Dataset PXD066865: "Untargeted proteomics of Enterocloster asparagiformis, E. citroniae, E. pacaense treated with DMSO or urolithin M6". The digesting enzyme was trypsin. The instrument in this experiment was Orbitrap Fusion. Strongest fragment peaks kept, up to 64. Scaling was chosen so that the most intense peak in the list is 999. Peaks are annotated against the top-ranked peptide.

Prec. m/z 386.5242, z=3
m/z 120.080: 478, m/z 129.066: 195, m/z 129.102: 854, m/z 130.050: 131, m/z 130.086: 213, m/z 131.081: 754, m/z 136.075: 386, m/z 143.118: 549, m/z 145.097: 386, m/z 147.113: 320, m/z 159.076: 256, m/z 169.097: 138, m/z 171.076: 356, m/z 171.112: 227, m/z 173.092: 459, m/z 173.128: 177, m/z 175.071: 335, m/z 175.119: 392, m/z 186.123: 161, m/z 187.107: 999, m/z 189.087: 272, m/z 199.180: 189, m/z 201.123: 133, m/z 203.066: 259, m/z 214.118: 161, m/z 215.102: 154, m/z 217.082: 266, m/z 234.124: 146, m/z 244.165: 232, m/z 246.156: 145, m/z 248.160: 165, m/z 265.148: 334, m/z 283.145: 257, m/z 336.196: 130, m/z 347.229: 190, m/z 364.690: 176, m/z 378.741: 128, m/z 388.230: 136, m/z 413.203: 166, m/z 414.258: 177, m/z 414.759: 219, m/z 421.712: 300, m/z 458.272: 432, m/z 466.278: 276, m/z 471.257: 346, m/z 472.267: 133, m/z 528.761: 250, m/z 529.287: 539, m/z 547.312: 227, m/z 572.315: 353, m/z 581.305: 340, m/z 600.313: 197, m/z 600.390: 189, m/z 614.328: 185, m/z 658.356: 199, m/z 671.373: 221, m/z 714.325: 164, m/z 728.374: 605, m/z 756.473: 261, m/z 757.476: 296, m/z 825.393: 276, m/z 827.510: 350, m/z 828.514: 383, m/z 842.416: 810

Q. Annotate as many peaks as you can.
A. 120.080 is F immonium, 129.102 is y(1)-H2O, 130.086 is y(1)-NH3, 136.075 is Y immonium, 147.113 is y(1), 189.087 is a(2), 217.082 is b(2), 364.690 is y(5)++, 413.203 is y(6)-NH3++, 421.712 is y(6)++, 466.278 is y(3), 528.761 is y(8)++, 581.305 is y(4), 728.374 is y(5), 825.393 is y(6)-NH3, 842.416 is y(6)

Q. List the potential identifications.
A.
* TDVNFDRYK: high, 99%

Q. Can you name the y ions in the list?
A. y1, y3, y4, y5, y6 and y8.